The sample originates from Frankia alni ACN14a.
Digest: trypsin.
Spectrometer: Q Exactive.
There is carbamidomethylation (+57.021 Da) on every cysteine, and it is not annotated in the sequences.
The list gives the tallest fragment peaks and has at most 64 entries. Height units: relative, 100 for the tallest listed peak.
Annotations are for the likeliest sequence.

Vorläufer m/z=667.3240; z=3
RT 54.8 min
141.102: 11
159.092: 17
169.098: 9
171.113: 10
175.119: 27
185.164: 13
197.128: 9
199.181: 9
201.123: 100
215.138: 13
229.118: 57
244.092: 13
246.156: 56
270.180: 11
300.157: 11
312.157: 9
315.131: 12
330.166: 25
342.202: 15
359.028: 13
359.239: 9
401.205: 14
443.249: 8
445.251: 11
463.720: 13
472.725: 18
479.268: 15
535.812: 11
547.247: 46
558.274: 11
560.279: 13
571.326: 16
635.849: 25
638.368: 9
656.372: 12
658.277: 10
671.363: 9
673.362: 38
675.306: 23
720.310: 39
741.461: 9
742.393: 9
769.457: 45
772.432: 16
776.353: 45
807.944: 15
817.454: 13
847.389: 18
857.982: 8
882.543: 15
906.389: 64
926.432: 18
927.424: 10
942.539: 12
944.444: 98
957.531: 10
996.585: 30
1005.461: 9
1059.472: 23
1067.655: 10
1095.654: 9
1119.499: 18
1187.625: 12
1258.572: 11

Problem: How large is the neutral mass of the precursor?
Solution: In daltons, 1998.950, from (m/z − 1.00728) × 3.

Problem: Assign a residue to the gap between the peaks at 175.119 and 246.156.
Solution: The step is 71.037; alanine (A) has residue mass 71.037 and matches it.

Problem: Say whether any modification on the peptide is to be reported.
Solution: Negative.

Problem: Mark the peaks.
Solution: y1 at 175.119, y2 at 246.156, y5 at 547.247, y6 at 675.306, y7 at 776.353, y8 at 847.389, y9 at 944.444, y9^2 at 472.725, y10 at 1059.472, y12 at 1258.572, b2 at 229.118, b3 at 342.202, b4 at 443.249, b5 at 558.274, b6 at 671.363, b7 at 742.393, y6-NH3 at 658.277, y9-H2O at 926.432, y9-NH3 at 927.424, y9-H2O^2 at 463.720, a2 at 201.123, PA-CO internal at 141.102, PA internal at 169.098, IT-H2O internal at 197.128, IT internal at 215.138, QD internal at 244.092, DLA internal at 300.157, ITD-H2O internal at 312.157, AQD internal at 315.131, ITD internal at 330.166, TDLA internal at 401.205

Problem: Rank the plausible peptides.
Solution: DIITDLAAQDPATQGEDAR
Confidence: confident